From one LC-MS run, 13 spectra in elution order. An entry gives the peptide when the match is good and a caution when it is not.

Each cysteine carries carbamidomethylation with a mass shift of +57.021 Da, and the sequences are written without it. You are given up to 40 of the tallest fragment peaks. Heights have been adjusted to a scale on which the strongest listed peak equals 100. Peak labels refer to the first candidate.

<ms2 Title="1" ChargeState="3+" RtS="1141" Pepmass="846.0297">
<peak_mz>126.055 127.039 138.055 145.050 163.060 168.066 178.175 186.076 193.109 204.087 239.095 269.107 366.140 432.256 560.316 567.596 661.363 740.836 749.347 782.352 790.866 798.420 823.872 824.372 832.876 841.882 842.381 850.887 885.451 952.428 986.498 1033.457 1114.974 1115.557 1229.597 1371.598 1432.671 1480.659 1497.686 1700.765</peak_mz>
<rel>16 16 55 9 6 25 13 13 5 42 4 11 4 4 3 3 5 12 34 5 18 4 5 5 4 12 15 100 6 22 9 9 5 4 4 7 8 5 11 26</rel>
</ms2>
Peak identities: 432.256 = y4; 560.316 = y5 +Q; 661.363 = y6 +T; 798.420 = y7 +H; 885.451 = y8 +S; 986.498 = y9 +T; 1115.557 = y10 +E; 1229.597 = y11 +N; 269.107 = b2 +HM; 138.055 = oxonium HexNAc fragment; 168.066 = oxonium HexNAc-2H2O; 186.076 = oxonium HexNAc-H2O; 204.087 = oxonium HexNAc; 366.140 = oxonium HexHexNAc; 567.596 = Y1(3+); 749.347 = Y0(2+); 850.887 = Y1(2+); 952.428 = Y2(2+); 1033.457 = Y3(2+); 1497.686 = Y0; 1700.765 = Y1
Possible peptides:
1. HMN(+1038.38)ETSHTQGSLR, probability 90%
Molecular formula: C99H162N24O51S
Calculated monoisotopic mass: 2535.0542 Da
Precursor error: +5.2 ppm
Intensity explained: 70%
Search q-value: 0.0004

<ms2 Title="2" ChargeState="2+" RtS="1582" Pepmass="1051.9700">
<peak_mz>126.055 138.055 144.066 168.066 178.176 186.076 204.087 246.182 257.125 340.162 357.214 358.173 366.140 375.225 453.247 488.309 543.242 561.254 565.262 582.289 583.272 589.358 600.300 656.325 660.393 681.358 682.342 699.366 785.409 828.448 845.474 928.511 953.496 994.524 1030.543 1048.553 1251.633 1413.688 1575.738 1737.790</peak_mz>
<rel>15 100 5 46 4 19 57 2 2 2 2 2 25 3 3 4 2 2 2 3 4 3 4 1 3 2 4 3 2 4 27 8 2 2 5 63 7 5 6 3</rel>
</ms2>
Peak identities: 246.182 = y2 +VK; 375.225 = y3 +E; 488.309 = y4 +I; 589.358 = y5 +T; 660.393 = y6 +A; 257.125 = b3 +ANA; 358.173 = b4 +T; 600.300 = b6 +IE; 699.366 = b7 +V; 357.214 = y3-H2O; 340.162 = b4-H2O; 453.247 = b5-H2O; 582.289 = b6-H2O; 583.272 = b6-NH3; 681.358 = b7-H2O; 682.342 = b7-NH3; 138.055 = oxonium HexNAc fragment; 144.066 = oxonium HexNAc fragment; 168.066 = oxonium HexNAc-2H2O; 186.076 = oxonium HexNAc-H2O; 204.087 = oxonium HexNAc; 366.140 = oxonium HexHexNAc; 845.474 = Y0; 1048.553 = Y1; 1251.633 = Y2; 1413.688 = Y3; 1575.738 = Y4; 1737.790 = Y5
Possible peptides:
1. AN(+1257.45)ATIEVK, probability 90%
Molecular formula: C84H143N13O48
Calculated monoisotopic mass: 2101.9148 Da
Precursor error: +5.0 ppm
Intensity explained: 89%
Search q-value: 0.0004

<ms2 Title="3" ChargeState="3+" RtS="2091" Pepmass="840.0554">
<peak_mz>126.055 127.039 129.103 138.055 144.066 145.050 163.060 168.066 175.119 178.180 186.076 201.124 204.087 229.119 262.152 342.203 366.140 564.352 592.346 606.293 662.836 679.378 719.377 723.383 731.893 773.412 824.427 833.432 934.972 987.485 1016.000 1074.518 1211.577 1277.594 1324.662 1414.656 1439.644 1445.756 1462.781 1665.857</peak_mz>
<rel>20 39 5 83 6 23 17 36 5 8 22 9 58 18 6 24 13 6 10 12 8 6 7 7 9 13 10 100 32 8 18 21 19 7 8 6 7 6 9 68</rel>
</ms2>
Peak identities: 175.119 = y1 +R; 262.152 = y2 +S; 229.119 = b2 +DI; 342.203 = b3 +I; 592.346 = b5 +LH; 679.378 = b6 +S; 201.124 = a2; 564.352 = a5; 138.055 = oxonium HexNAc fragment; 144.066 = oxonium HexNAc fragment; 168.066 = oxonium HexNAc-2H2O; 186.076 = oxonium HexNAc-H2O; 204.087 = oxonium HexNAc; 366.140 = oxonium HexHexNAc; 731.893 = Y0(2+); 833.432 = Y1(2+); 934.972 = Y2(2+); 1016.000 = Y3(2+); 1462.781 = Y0; 1665.857 = Y1
Possible peptides:
1. DIILHSTGHN(+1054.37)ISR as its M+1 isotope, probability 90%
Molecular formula: C102H169N23O50
Calculated monoisotopic mass: 2516.1389 Da
Intensity explained: 68%
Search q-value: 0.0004
Source protein: Leucyl-cystinyl aminopeptidase (Lnpep, Q8C129)

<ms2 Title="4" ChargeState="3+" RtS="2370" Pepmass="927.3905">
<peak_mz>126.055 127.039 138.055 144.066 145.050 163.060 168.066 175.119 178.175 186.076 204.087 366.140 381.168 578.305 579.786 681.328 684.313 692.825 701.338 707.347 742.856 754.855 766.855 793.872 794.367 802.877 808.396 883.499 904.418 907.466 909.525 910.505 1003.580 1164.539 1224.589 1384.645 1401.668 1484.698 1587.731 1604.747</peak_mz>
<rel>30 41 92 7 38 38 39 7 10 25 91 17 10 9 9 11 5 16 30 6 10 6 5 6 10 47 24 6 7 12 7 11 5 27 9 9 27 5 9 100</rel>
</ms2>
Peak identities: 175.119 = y1 +R; 578.305 = y4 +FQQ; 707.347 = y5 +E; 808.396 = y6 +T; 907.466 = y7 +V; 579.786 = y9(2+) +HN; 381.168 = b3 +WGH; 138.055 = oxonium HexNAc fragment; 144.066 = oxonium HexNAc fragment; 168.066 = oxonium HexNAc-2H2O; 186.076 = oxonium HexNAc-H2O; 204.087 = oxonium HexNAc; 366.140 = oxonium HexHexNAc; 701.338 = Y0(2+); 802.877 = Y1(2+); 904.418 = Y2(2+); 1401.668 = Y0; 1604.747 = Y1
Possible peptides:
1. WGHN(+1378.48)VTEFQQR, probability 90%
Molecular formula: C114H174N22O58
Calculated monoisotopic mass: 2779.1342 Da
Precursor error: +5.5 ppm
Intensity explained: 64%
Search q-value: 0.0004
Source protein: ERO1-like protein alpha (Ero1a, Q8R180)

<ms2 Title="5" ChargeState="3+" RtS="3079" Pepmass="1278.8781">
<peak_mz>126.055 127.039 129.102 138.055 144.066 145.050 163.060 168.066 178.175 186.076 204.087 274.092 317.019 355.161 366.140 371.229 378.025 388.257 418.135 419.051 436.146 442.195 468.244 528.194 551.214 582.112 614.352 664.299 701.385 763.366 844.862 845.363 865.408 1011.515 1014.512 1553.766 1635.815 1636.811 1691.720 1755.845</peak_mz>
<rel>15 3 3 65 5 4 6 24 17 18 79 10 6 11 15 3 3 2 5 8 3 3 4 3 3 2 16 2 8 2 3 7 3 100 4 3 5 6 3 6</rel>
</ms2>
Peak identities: none
Possible peptides: not identified

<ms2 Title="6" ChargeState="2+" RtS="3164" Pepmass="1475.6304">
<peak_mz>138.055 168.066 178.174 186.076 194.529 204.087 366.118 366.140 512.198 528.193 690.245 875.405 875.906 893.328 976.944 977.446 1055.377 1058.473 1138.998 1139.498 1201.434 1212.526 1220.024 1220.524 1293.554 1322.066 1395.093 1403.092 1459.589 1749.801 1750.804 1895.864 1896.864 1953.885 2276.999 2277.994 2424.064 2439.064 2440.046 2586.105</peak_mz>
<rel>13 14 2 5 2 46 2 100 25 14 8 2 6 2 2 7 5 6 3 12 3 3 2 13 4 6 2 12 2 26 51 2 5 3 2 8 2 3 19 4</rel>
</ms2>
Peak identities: none
Possible peptides: none found

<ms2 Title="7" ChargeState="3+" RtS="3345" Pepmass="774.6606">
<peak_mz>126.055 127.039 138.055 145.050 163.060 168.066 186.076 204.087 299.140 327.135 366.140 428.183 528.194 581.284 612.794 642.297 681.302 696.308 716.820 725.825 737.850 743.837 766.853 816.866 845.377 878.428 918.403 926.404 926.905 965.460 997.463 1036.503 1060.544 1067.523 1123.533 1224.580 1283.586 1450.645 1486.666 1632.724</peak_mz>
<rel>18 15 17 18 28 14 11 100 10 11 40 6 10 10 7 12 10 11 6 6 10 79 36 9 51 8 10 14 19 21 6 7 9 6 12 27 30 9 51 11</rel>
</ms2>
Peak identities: 581.284 = y4; 997.463 = y8; 327.135 = b4-NH3; 138.055 = oxonium HexNAc fragment; 168.066 = oxonium HexNAc-2H2O; 186.076 = oxonium HexNAc-H2O; 204.087 = oxonium HexNAc; 366.140 = oxonium HexHexNAc; 528.194 = oxonium Hex2HexNAc; 642.297 = Y0(2+); 743.837 = Y1(2+); 816.866 = Y1+Fuc(2+); 845.377 = Y2(2+); 918.403 = Y2+Fuc(2+); 926.404 = Y3(2+); 1283.586 = Y0; 1486.666 = Y1; 1632.724 = Y1+Fuc; 926.905 = Y3(2+) 13C
Possible peptides:
1. N(+1038.38)ATGMEVGWYR, probability 90%
Molecular formula: C96H148N18O46S
Calculated monoisotopic mass: 2320.9516 Da
Precursor error: +3.6 ppm
Intensity explained: 64%
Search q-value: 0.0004

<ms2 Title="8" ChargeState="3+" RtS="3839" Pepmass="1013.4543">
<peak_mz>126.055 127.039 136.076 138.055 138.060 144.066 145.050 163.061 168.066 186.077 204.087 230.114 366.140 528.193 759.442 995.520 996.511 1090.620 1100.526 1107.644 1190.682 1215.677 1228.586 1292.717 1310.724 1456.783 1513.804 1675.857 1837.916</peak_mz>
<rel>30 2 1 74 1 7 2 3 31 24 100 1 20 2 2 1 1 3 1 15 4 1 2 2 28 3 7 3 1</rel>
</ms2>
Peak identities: none
Possible peptides: unknown

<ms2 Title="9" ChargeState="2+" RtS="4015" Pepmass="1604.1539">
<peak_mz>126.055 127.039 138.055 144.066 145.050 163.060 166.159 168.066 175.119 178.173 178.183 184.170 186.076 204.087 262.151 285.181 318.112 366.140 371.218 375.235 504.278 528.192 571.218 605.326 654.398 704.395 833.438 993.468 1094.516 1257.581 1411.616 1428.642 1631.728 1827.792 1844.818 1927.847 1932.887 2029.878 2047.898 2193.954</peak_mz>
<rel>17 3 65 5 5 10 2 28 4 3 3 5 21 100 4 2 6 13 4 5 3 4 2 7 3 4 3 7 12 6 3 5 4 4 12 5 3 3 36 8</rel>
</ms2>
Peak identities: 175.119 = y1 +R; 262.151 = y2 +S; 375.235 = y3 +L; 504.278 = y4 +E; 605.326 = y5 +T; 704.395 = y6 +V; 833.438 = y7 +E; 993.468 = y8 +C; 1094.516 = y9 +T; 1257.581 = y10 +Y; 1428.642 = y12 +GN; 318.112 = b3 +DAM; 1411.616 = y12-NH3; 571.218 = b6-NH3; 138.055 = oxonium HexNAc fragment; 144.066 = oxonium HexNAc fragment; 168.066 = oxonium HexNAc-2H2O; 186.076 = oxonium HexNAc-H2O; 204.087 = oxonium HexNAc; 366.140 = oxonium HexHexNAc; 528.192 = oxonium Hex2HexNAc; 1844.818 = Y0; 2047.898 = Y1; 2193.954 = Y1+Fuc
Possible peptides:
1. DAMVGN(+1362.48)YTCEVTELSR, probability 90%
Molecular formula: C127H207N23O68S2
Calculated monoisotopic mass: 3206.2888 Da
Precursor error: +1.4 ppm
Intensity explained: 83%
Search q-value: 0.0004
Source protein: Leukocyte surface antigen CD47 (Cd47, Q61735)

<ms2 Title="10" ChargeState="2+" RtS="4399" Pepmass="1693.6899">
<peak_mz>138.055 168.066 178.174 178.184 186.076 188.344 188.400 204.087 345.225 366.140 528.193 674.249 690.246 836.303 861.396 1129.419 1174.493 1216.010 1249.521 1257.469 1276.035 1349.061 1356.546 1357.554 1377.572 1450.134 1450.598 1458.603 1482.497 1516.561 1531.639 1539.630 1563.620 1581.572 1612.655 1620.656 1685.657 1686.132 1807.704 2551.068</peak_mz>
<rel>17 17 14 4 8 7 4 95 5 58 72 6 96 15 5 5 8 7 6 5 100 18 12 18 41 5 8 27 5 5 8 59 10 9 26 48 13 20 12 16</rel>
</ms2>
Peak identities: 1129.419 = b9; 1257.469 = b10 +Q; 1356.546 = b11 +V; 1685.657 = b15; 138.055 = oxonium HexNAc fragment; 168.066 = oxonium HexNAc-2H2O; 186.076 = oxonium HexNAc-H2O; 204.087 = oxonium HexNAc; 366.140 = oxonium HexHexNAc; 528.193 = oxonium Hex2HexNAc; 1174.493 = Y0(2+); 1276.035 = Y1(2+); 1349.061 = Y1+Fuc(2+); 1377.572 = Y2(2+); 1450.598 = Y2+Fuc(2+); 1458.603 = Y3(2+); 1539.630 = Y4(2+); 1620.656 = Y5(2+); 2551.068 = Y1; 1357.554 = b11 13C
Possible peptides:
1. DEGDYFCELQVSGANPMSSN(+1038.38)K, probability 90%
Molecular formula: C137H212N28O67S2
Calculated monoisotopic mass: 3385.3484 Da
Precursor error: +5.0 ppm
Intensity explained: 70%
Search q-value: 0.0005
Source protein: Thy-1 membrane glycoprotein (Thy1, P01831)

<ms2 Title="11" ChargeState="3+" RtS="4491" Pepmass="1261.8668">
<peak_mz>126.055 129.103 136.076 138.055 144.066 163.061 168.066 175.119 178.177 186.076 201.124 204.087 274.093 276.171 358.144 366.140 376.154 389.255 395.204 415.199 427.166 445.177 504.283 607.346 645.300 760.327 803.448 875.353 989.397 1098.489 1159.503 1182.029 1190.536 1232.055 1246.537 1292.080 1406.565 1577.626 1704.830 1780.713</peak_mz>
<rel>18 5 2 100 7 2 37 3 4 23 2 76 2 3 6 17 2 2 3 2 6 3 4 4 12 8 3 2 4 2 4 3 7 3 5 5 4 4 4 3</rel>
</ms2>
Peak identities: 175.119 = y1 +R; 395.204 = y3 +GY; 645.300 = y5 +SY; 760.327 = y6 +D; 875.353 = y7 +D; 989.397 = y8 +N; 1159.503 = y10 +GL; 1246.537 = y11 +S; 1406.565 = y12 +C; 1577.626 = y14 +GN; 276.171 = b2 +FK; 389.255 = b3 +L; 504.283 = b4 +D; 803.448 = b6 +WL; 138.055 = oxonium HexNAc fragment; 144.066 = oxonium HexNAc fragment; 168.066 = oxonium HexNAc-2H2O; 186.076 = oxonium HexNAc-H2O; 204.087 = oxonium HexNAc; 366.140 = oxonium HexHexNAc; 1190.536 = Y0(2+); 1292.080 = Y1(2+); 415.199 = int LDW; 136.076 = imm(Y)
Possible peptides:
1. FKLDWLGN(+1403.51)CSGLNDDSYGYR, probability 90%
Molecular formula: C159H239N31O73S
Calculated monoisotopic mass: 3782.5663 Da
Precursor error: +3.2 ppm
Intensity explained: 83%
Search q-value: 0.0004
Source protein: Sodium/potassium-transporting ATPase subunit beta-1 (Atp1b1, P14094)

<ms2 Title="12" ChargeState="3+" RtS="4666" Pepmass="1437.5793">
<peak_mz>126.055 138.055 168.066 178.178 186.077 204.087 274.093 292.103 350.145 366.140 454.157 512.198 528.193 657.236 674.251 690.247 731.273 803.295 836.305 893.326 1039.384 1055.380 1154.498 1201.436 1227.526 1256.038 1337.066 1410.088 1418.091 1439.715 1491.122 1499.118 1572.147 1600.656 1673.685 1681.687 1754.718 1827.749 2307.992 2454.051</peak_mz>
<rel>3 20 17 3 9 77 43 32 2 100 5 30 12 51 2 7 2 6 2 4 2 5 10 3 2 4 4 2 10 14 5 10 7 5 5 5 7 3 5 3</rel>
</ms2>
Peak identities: none
Possible peptides: none found

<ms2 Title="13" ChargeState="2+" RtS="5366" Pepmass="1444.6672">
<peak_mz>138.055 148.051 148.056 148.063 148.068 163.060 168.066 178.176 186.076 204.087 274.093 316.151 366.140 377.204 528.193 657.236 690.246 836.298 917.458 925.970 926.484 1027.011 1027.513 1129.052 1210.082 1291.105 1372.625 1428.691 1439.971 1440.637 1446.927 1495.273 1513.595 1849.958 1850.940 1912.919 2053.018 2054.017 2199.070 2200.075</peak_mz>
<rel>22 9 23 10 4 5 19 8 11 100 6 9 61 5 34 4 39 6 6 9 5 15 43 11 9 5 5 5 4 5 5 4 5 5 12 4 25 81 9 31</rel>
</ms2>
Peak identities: none
Possible peptides: unidentified

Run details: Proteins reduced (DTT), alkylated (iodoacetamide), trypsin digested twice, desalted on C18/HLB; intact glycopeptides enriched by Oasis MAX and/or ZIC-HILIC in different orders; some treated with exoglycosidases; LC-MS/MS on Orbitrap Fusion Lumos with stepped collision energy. Sample details: organism: Mus musculus; material: brain; treatment: hexosaminidase. Protease for the digest: trypsin. Fragmentation: HCD; instrument: Orbitrap Fusion Lumos.